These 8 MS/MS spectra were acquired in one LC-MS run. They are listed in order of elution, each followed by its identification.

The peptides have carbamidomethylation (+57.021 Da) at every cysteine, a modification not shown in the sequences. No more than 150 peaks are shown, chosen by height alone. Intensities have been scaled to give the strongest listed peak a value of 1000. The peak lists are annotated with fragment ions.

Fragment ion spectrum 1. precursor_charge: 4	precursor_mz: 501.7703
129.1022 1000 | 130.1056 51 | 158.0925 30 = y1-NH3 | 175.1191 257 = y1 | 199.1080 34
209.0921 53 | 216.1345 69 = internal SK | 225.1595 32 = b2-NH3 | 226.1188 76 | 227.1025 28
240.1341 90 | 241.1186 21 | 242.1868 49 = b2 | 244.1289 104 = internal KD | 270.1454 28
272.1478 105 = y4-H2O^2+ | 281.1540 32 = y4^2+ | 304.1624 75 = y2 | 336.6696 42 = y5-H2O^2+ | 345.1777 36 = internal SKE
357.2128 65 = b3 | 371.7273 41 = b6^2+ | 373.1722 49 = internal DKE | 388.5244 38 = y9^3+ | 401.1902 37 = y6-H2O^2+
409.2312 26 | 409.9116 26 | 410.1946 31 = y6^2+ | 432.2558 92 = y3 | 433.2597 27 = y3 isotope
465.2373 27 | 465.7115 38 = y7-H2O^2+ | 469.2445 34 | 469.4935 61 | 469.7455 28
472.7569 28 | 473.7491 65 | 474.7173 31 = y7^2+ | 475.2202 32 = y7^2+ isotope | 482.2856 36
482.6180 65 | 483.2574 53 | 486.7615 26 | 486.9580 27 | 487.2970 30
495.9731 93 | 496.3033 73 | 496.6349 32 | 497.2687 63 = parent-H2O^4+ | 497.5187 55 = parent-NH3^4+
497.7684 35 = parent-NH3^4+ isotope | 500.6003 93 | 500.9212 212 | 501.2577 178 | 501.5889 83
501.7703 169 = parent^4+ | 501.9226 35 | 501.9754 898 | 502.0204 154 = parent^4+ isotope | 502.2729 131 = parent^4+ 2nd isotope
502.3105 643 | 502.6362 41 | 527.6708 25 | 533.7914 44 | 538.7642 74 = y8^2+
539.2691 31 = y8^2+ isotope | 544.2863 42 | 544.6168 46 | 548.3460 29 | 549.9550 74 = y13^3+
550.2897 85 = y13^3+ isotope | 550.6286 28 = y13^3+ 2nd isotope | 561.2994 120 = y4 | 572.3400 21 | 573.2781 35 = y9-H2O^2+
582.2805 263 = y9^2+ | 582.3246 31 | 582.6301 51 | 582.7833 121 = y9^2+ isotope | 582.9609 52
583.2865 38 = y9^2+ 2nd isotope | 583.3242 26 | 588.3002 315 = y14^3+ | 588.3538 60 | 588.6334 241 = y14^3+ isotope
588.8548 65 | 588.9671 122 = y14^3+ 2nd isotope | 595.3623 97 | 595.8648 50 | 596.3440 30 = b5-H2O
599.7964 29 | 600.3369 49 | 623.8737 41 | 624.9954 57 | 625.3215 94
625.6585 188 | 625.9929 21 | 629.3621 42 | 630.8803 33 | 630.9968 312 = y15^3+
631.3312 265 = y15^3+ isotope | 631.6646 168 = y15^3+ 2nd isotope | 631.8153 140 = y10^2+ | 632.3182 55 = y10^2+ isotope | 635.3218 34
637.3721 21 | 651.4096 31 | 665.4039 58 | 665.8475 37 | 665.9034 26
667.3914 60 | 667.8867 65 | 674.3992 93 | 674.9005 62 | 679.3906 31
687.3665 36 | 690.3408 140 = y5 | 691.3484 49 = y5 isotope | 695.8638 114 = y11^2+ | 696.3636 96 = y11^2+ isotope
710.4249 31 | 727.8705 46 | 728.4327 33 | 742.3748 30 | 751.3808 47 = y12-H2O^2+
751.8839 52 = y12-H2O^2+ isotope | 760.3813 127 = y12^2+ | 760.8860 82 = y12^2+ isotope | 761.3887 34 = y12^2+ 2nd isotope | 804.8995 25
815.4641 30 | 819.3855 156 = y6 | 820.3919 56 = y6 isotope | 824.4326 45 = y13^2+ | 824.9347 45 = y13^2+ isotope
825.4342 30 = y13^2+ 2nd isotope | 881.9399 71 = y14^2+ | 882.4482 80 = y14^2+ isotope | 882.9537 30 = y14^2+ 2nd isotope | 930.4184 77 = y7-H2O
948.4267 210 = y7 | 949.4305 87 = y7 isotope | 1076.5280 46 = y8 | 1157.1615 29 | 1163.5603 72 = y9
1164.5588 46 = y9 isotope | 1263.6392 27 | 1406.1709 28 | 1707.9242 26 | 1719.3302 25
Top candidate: LKDKEKVSKEEEEKER
Match probability: 99%
Other possibilities: n/a
Monoisotopic mass: 2003.0535 Da; Intensity explained: 49%; Organism: Homo sapiens

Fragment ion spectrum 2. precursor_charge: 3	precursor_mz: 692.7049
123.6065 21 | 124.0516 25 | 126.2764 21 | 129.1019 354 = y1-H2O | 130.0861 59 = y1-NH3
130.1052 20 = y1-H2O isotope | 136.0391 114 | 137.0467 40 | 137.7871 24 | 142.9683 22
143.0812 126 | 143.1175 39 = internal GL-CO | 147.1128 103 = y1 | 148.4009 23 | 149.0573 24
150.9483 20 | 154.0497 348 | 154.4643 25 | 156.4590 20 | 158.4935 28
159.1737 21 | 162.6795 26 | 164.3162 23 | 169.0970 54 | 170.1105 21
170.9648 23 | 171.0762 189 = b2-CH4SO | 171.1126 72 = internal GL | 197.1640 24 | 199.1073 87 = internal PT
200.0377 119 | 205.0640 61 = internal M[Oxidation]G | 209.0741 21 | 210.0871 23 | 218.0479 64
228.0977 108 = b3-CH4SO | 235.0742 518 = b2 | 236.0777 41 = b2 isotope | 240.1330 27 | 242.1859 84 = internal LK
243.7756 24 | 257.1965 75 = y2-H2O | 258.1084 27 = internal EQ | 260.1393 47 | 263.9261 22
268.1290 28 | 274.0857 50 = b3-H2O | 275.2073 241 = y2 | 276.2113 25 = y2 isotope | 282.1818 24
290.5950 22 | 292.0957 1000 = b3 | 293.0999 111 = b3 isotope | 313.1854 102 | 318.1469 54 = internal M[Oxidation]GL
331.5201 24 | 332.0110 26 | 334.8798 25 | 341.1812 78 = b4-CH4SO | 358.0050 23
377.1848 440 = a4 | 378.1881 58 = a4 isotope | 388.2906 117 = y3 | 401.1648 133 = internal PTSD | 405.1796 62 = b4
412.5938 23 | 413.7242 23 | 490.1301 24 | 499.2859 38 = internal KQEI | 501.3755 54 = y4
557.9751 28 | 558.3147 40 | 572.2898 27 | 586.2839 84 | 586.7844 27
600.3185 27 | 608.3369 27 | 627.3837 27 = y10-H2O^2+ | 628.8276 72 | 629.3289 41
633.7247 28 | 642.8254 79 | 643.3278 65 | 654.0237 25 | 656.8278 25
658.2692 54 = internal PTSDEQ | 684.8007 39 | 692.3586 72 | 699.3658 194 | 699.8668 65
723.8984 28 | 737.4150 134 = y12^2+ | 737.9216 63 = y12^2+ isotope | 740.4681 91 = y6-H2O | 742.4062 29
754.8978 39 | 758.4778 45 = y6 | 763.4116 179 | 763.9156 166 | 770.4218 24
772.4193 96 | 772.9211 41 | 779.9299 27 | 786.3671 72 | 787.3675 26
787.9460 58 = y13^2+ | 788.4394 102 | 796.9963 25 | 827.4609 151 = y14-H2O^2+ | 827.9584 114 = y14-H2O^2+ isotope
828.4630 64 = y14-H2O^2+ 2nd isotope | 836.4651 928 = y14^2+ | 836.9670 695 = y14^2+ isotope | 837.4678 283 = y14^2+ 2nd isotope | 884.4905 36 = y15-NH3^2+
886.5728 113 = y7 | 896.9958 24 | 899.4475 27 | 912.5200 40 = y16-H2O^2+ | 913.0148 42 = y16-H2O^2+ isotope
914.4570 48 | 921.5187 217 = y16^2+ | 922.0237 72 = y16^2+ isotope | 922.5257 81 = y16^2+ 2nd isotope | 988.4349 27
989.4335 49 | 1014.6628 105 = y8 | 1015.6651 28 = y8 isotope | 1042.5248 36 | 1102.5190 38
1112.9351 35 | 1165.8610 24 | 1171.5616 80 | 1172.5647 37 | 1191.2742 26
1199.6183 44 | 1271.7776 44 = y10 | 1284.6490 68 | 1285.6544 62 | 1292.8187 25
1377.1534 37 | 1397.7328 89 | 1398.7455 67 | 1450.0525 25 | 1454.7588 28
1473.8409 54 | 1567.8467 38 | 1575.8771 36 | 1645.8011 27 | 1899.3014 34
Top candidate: SM[Oxidation]GLPTSDEQKKQEILKK
Match probability: 99%
Other possibilities: n/a
Monoisotopic mass: 2075.0933 Da; Intensity explained: 63%; Organism: Homo sapiens

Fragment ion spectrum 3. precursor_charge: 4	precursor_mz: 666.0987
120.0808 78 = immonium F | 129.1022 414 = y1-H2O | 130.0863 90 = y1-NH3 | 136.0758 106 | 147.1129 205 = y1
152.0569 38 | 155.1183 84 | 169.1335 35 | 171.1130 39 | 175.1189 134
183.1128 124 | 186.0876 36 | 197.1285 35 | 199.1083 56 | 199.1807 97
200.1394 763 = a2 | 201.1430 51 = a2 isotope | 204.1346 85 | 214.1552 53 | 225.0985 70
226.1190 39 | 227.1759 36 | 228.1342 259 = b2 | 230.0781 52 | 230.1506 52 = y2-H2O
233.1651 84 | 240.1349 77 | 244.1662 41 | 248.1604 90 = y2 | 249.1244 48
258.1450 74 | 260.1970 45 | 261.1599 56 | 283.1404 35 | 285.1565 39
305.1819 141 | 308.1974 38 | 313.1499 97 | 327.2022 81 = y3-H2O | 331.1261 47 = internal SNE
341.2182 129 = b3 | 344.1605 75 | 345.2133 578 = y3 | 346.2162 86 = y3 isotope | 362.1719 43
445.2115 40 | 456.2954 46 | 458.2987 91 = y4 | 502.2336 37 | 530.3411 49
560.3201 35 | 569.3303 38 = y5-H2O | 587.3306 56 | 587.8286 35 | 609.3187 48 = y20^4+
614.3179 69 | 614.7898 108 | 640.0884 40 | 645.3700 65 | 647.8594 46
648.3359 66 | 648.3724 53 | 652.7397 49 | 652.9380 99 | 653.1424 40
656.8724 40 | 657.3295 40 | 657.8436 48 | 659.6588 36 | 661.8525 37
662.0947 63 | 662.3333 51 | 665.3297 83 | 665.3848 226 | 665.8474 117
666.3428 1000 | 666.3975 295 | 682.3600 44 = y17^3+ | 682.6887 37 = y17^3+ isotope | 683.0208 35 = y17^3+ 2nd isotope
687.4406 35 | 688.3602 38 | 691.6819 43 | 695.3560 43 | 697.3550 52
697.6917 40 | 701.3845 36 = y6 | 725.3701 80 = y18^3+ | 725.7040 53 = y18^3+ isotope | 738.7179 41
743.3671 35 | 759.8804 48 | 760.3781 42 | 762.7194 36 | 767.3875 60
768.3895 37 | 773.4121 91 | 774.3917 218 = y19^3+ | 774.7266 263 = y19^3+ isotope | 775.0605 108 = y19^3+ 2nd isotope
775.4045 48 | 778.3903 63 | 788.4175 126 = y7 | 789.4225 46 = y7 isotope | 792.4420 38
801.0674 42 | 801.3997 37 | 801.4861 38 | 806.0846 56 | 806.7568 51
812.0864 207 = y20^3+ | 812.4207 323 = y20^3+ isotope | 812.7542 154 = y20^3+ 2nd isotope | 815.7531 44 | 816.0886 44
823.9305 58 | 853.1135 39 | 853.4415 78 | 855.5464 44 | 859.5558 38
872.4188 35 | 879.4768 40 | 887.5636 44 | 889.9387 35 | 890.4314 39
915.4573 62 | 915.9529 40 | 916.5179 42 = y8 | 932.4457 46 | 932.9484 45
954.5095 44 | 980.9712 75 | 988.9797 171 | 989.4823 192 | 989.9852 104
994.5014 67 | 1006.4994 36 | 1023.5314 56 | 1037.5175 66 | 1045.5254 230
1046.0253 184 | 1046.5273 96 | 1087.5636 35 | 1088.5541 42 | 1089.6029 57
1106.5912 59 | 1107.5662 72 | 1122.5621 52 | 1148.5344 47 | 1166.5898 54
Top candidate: NLLFEKEREAEEKEKSNEIPTK
Match probability: 99%
Other possibilities: n/a
Monoisotopic mass: 2660.3657 Da; Intensity explained: 37%; Organism: Homo sapiens

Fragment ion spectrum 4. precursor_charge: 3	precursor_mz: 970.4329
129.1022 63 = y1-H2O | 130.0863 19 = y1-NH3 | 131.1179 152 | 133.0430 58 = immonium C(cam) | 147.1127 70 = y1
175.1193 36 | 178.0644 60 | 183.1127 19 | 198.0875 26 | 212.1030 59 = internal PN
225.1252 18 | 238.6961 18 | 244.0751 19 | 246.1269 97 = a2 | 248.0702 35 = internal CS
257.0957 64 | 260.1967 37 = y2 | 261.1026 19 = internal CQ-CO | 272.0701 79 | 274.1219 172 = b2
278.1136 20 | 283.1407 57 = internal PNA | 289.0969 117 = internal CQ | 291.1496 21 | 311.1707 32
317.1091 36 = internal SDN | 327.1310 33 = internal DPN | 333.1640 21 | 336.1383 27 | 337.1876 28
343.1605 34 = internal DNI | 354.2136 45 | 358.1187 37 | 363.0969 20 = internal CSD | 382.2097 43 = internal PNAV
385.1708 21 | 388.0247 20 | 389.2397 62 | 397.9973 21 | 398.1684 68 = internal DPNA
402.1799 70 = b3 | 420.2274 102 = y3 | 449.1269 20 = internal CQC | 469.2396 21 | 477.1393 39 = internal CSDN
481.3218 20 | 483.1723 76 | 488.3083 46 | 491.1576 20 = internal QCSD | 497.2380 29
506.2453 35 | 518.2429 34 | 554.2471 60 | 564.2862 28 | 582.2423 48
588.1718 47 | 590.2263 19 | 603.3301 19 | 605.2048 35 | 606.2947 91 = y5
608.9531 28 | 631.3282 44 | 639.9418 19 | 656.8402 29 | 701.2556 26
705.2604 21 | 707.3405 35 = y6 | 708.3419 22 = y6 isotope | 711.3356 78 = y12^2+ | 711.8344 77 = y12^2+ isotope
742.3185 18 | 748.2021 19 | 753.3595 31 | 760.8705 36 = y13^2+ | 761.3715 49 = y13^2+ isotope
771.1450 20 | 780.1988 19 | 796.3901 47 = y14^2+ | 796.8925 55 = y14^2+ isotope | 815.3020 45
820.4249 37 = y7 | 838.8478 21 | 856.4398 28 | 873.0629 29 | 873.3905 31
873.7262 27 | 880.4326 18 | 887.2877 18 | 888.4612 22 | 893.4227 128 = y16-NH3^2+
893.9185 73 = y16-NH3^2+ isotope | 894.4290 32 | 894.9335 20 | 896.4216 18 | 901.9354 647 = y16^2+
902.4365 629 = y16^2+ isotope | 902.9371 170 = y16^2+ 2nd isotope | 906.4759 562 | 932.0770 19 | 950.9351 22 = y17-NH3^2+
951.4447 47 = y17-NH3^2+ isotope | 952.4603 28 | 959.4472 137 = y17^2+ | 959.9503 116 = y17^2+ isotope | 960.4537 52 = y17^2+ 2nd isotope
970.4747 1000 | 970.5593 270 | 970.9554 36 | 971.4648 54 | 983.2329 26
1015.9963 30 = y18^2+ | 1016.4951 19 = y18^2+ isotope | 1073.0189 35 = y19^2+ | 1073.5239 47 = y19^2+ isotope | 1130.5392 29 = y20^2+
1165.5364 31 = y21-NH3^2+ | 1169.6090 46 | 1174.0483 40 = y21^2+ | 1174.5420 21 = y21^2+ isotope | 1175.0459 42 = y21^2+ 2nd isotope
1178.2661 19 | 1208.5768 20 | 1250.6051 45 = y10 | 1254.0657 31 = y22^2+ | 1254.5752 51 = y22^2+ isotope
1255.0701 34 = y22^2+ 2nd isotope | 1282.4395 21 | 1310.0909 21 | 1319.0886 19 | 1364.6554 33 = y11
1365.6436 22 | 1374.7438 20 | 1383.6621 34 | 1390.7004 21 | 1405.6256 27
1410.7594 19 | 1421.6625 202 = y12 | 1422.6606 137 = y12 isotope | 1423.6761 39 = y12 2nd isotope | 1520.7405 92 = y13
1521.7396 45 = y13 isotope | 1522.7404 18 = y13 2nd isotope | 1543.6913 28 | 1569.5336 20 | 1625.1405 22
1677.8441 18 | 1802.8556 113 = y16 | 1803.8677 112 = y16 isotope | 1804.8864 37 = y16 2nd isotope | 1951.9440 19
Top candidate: LCQCSDNIDPNAVGNCNRLTGECLK isolated at M+1
Match probability: 90%
Other possibilities: n/a
Monoisotopic mass: 2907.2732 Da; Intensity explained: 54%; Organism: Homo sapiens

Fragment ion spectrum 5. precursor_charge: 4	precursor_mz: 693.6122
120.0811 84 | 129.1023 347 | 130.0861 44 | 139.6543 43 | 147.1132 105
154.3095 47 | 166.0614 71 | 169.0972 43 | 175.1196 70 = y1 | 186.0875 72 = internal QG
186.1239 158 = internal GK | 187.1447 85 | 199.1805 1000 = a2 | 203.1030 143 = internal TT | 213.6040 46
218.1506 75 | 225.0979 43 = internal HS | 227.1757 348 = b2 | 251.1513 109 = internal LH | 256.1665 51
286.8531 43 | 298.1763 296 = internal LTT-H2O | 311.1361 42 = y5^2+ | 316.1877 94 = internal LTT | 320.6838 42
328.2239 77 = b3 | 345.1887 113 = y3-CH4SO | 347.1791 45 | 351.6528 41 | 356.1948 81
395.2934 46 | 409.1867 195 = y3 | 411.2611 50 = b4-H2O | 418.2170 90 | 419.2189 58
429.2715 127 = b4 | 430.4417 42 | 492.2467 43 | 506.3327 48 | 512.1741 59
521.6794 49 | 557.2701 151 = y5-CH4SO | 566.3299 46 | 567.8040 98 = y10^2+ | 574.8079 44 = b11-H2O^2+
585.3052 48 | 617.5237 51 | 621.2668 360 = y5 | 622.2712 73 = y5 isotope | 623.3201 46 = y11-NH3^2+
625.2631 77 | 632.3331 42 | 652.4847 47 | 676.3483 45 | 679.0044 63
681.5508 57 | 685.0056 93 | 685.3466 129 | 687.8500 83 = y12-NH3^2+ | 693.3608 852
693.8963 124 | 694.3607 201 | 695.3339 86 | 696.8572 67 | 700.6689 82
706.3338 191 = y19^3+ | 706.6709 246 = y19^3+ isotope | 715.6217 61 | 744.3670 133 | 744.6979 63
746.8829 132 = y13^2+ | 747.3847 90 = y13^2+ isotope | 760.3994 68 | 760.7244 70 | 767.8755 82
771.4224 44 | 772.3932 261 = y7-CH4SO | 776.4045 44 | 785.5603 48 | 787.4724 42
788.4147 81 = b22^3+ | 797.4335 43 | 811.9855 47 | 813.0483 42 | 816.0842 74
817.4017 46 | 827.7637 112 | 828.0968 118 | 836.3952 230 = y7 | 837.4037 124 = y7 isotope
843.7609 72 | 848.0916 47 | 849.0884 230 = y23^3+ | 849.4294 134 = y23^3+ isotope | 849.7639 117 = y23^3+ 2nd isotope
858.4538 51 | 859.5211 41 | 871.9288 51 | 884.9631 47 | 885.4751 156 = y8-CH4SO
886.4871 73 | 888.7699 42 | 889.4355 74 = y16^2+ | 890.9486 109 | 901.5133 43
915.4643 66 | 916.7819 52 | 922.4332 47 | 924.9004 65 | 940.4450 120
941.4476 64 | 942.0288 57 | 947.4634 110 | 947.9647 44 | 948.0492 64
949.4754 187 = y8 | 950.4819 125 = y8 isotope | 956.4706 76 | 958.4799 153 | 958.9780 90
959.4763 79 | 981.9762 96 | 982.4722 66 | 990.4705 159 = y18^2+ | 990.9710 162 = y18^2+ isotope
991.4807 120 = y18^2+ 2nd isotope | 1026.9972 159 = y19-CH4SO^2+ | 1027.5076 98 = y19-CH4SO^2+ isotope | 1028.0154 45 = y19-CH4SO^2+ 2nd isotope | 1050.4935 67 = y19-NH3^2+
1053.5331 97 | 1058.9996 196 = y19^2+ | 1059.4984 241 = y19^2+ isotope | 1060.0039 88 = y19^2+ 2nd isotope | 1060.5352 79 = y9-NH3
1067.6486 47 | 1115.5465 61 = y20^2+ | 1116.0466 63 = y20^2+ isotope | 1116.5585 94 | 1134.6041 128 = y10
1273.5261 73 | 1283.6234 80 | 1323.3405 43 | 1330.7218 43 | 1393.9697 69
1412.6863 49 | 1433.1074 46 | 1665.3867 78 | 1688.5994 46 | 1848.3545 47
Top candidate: LLTTILHSDGDLTEQGKISKPDM[Oxidation]SR
Match probability: 99%
Other possibilities: n/a
Monoisotopic mass: 2770.4171 Da; Intensity explained: 51%; Organism: Homo sapiens

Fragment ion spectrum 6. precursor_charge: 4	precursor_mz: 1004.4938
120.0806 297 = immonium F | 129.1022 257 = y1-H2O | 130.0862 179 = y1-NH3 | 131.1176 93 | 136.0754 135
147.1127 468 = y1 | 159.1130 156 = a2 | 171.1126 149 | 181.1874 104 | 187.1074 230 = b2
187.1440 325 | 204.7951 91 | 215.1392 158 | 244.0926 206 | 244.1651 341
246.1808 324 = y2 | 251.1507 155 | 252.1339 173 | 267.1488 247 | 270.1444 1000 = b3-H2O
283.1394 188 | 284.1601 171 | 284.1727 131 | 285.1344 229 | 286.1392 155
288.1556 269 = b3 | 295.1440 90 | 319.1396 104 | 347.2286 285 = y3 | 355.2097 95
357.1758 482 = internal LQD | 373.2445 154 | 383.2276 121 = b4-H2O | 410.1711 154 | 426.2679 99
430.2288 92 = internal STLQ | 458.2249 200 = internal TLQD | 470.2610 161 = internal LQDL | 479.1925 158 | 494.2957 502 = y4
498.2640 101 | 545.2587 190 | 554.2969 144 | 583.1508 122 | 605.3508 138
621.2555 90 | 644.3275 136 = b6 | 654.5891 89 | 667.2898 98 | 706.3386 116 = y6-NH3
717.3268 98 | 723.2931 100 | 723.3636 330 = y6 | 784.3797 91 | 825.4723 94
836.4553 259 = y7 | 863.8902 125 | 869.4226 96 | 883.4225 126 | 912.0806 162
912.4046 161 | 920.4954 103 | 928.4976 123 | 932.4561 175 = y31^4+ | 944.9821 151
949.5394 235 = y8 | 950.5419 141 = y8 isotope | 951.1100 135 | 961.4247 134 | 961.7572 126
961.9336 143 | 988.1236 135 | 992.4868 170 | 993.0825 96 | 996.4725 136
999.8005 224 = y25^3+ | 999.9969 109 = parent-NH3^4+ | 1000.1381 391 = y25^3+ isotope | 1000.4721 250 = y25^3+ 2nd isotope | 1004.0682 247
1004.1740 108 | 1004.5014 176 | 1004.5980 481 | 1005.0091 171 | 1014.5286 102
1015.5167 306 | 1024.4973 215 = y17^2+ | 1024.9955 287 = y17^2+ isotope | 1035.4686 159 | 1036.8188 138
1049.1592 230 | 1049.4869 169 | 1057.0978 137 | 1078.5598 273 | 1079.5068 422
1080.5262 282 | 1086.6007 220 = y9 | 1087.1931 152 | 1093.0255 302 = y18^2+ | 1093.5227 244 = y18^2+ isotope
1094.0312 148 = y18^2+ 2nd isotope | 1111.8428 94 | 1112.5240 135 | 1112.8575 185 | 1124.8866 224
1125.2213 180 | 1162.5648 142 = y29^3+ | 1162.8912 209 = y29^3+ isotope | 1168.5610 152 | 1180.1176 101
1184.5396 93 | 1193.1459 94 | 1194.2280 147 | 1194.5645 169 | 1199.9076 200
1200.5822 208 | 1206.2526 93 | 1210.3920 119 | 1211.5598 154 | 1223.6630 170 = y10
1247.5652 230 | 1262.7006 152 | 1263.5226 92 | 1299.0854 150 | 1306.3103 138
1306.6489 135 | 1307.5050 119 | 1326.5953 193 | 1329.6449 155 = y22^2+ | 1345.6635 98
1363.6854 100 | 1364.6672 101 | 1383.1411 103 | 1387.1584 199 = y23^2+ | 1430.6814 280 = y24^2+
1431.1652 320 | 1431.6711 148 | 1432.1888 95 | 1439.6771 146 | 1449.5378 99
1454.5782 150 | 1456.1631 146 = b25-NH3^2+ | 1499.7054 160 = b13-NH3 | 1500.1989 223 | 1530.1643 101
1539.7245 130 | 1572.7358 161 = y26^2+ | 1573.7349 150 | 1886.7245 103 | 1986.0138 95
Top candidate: VSTLQDLLFHSDCVTLHCGLNEHNHHLINDFTVK isolated at M+1
Match probability: 90%
Other possibilities: n/a
Monoisotopic mass: 4012.9312 Da; Intensity explained: 38%; Organism: Homo sapiens

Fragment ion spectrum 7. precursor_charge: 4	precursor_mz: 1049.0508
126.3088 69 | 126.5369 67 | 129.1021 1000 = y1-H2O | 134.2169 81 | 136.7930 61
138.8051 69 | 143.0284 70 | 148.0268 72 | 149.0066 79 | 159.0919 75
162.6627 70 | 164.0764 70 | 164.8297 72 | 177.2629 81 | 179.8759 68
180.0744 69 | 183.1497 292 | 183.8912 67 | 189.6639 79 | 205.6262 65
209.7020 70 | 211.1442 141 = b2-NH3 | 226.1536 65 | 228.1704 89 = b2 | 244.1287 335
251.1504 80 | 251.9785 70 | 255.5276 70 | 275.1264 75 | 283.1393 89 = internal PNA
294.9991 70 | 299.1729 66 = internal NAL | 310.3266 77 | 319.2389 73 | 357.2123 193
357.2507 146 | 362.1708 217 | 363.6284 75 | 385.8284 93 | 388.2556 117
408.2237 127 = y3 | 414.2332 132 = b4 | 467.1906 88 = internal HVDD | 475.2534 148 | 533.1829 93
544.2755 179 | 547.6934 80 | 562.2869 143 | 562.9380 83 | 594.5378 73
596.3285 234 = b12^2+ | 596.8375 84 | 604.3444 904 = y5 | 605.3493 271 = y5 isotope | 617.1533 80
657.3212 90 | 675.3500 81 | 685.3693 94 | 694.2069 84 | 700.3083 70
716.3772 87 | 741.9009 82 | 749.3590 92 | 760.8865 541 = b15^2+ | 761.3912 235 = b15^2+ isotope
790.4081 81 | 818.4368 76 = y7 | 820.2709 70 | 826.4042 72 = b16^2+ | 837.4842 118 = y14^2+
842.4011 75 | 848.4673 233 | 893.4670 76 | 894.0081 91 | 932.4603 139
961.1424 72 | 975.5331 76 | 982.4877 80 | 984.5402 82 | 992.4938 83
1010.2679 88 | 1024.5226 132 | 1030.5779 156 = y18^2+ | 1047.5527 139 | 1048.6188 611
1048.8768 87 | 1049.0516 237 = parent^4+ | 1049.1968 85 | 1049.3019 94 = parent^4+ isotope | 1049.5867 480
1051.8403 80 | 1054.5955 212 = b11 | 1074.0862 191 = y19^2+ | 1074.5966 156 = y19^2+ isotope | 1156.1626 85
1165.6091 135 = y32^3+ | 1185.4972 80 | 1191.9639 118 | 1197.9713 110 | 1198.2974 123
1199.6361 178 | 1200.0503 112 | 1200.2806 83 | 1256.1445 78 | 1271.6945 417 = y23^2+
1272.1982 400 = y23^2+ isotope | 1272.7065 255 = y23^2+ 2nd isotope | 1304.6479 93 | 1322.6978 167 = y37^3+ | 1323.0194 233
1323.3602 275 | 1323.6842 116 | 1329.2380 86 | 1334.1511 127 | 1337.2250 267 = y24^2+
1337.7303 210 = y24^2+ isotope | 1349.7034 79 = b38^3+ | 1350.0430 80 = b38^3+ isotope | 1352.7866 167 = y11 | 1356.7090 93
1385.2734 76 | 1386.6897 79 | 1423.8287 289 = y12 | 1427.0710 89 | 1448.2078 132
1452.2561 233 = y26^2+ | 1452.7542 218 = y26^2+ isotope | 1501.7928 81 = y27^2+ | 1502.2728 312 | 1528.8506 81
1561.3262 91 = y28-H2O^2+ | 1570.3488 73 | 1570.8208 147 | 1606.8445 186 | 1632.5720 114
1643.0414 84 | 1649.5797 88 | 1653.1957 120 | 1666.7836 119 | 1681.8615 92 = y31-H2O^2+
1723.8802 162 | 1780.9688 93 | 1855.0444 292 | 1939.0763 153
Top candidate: KVADALTNAVAHVDDMPNALSALSDLHAHKLRVDPVNFK
Match probability: 90%
Other possibilities: n/a
Monoisotopic mass: 4192.1851 Da; Intensity explained: 41%; Organism: Homo sapiens

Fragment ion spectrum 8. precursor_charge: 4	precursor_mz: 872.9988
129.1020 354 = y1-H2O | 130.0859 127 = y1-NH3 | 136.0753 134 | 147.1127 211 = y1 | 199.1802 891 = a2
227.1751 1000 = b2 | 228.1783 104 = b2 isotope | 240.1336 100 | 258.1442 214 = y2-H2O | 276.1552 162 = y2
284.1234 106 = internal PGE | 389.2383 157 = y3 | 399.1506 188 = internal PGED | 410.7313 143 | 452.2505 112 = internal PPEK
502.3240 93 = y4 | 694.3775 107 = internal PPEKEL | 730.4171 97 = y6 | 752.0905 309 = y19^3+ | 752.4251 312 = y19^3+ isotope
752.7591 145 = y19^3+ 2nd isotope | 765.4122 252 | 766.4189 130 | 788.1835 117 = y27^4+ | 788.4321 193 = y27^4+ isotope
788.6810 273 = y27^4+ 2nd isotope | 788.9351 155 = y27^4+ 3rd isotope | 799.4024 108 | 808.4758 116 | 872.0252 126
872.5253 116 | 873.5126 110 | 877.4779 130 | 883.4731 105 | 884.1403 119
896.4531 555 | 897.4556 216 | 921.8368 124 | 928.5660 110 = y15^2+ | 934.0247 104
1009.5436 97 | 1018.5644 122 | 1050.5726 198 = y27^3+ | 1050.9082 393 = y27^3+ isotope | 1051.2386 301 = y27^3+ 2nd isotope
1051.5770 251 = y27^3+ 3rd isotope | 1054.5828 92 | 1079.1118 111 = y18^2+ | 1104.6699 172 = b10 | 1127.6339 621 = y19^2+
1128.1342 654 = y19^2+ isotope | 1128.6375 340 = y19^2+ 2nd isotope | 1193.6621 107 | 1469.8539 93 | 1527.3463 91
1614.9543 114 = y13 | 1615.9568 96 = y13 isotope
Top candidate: IILPPEKELAMPGEDLKFNLILRQPMILEK
Match probability: 90%
Other possibilities: n/a
Monoisotopic mass: 3487.9550 Da; Intensity explained: 73%; Organism: Homo sapiens

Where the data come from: The material is from Homo sapiens. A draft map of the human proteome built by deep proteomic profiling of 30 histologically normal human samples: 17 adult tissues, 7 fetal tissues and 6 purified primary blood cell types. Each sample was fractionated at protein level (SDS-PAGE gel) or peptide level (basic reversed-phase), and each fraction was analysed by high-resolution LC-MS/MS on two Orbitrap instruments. Experimental condition: clinical group: histologically normal; time: fetal; material: ovary; extract: basic reversed-phase peptide fractionation; method: basic reversed-phase fractionation, LTQ Orbitrap Elite; fraction: 02. Peptides were produced with trypsin as the protease. Fragmentation technique: HCD.